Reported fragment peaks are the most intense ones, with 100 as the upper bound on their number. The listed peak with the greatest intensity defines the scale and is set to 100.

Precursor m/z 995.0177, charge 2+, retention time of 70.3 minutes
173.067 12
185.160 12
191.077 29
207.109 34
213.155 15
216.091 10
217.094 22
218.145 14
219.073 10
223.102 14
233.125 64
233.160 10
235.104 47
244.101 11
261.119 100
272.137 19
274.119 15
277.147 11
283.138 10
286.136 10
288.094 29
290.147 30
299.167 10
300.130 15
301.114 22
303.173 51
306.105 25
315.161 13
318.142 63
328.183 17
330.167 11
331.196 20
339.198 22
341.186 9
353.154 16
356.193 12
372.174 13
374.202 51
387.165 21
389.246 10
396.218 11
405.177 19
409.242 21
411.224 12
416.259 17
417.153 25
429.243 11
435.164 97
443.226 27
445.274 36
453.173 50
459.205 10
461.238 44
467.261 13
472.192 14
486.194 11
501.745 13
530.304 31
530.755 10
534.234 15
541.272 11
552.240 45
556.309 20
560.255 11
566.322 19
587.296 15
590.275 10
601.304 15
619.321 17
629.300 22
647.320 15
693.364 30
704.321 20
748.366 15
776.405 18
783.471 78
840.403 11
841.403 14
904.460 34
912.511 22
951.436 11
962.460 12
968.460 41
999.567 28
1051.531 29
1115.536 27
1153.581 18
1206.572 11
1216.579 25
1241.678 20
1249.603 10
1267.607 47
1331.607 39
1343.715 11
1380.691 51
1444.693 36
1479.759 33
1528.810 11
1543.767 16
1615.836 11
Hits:
1. PYLSWTESLEPLQGAVAK, probability 0.90
Modifications: none
Monoisotopic mass: 1988.0255 Da
Intensity explained: 26%
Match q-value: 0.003
Precursor neutral mass: 1988.021 Da
Ions assigned: y5 445.274 | y8 783.471 | y9 912.511 | y12 1241.678 | y14 1528.810 | y15 1615.836 | b2 261.119 | b3 374.202 | b4 461.238 | b5 647.320 | b6 748.366 | b10 1206.572 | y6-NH3 556.309 | b3-H2O 356.193 | b4-H2O 443.226 | b5-H2O 629.300 | a2 233.125 | a5 619.321 | internal ESL 330.167 | internal ESLE 459.205 | internal PLQGA 467.261

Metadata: Enzymatic digestion was performed using trypsin. What were the spectra measured on? impact II.